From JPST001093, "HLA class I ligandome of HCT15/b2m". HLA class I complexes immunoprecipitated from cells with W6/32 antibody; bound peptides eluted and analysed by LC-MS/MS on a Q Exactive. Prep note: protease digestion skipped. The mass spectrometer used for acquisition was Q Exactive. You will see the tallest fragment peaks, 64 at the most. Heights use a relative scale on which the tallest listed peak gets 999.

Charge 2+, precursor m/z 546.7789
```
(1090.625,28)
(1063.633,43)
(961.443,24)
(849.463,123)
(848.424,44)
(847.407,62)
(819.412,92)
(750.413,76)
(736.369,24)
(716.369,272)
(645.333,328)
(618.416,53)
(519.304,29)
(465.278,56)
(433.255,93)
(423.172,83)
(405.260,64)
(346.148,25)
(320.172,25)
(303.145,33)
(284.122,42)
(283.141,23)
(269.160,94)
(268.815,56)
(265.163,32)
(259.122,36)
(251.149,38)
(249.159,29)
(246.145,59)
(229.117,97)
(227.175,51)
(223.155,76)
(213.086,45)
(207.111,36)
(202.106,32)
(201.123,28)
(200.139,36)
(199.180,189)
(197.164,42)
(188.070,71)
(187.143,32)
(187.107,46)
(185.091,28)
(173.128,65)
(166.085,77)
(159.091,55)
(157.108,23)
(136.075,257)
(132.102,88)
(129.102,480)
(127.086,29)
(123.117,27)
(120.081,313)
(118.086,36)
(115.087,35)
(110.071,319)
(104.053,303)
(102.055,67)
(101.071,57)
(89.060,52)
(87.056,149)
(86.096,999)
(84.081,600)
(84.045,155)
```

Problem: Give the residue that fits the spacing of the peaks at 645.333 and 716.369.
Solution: With a residue mass of 71.037, alanine (A) matches the gap of 71.036.

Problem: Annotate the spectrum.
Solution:
86.096,imm L/I
645.333,b5
104.053,imm M
716.369,b6
136.075,imm Y
87.056,imm N
229.117,y2-NH3
433.255,b3
819.412,a7
132.102,y1
405.260,a3
847.407,b7
246.145,y2
284.122,PDA internal
303.145,b2-NH3
320.172,b2
961.443,b8

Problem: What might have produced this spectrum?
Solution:
1) RYIPDAMNL | 99%